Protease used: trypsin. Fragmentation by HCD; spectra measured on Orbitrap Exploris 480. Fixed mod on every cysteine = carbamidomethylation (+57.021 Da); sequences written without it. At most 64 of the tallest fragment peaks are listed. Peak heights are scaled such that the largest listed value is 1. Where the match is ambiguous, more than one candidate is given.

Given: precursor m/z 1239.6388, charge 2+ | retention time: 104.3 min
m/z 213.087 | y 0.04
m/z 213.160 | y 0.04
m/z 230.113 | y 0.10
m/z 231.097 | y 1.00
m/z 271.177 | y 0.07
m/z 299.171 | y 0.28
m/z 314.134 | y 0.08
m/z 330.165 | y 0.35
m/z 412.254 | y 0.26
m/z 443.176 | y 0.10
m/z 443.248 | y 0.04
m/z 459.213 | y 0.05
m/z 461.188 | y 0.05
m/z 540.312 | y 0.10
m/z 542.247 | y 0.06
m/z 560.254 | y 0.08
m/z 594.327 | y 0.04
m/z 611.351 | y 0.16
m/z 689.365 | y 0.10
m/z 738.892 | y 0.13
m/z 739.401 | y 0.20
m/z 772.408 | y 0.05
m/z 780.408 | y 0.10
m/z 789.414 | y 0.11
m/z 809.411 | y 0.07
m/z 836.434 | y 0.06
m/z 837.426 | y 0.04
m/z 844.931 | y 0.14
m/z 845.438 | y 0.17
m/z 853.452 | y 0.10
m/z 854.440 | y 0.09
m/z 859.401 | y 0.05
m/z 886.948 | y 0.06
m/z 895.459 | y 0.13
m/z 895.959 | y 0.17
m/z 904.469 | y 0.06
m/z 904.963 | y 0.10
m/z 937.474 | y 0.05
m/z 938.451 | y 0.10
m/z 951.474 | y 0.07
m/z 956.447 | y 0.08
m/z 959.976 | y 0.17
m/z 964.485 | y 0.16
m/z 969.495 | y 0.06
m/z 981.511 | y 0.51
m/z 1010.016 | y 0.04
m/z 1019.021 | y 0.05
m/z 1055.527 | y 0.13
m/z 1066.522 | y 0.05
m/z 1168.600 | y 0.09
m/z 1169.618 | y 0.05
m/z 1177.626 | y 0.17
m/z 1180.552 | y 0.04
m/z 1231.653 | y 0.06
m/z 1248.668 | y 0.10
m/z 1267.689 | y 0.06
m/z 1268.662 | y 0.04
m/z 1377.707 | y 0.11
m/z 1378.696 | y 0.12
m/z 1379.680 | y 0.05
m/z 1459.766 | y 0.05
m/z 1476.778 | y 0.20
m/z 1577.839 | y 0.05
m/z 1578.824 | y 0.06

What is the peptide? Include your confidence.
1. NALIQAQNQPVAEVTETEVIVPD [99%]

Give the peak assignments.
213.087 y2-H2O | 213.160 VI internal | 231.097 y2 | 271.177 a3 | 299.171 b3 | 330.165 y3 | 412.254 b4 | 443.248 y4 | 461.188 TETE internal | 540.312 b5 | 594.327 b6-NH3 | 611.351 b6 | 739.401 b7 | 772.408 y7 | 836.434 b8-NH3 | 853.452 b8 | 964.485 b9-NH3 | 981.511 b9 | 1177.626 b11 | 1231.653 b12-NH3 | 1248.668 b12 | 1377.707 b13 | 1459.766 b14-NH3 | 1476.778 b14 | 1577.839 b15

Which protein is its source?
Outer membrane protein 40 (BILFYP9_04713, A0A6N2XH42, Bacteroides intestinalis), residues 267 to 289; the same sequence is also encoded elsewhere (other genes: 3).

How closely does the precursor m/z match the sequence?
The theoretical m/z is 1239.6398, which gives an error of -0.8 ppm.

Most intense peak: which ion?
At m/z 231.097: y2, corresponding to the last 2 residues (PD), charge 1+.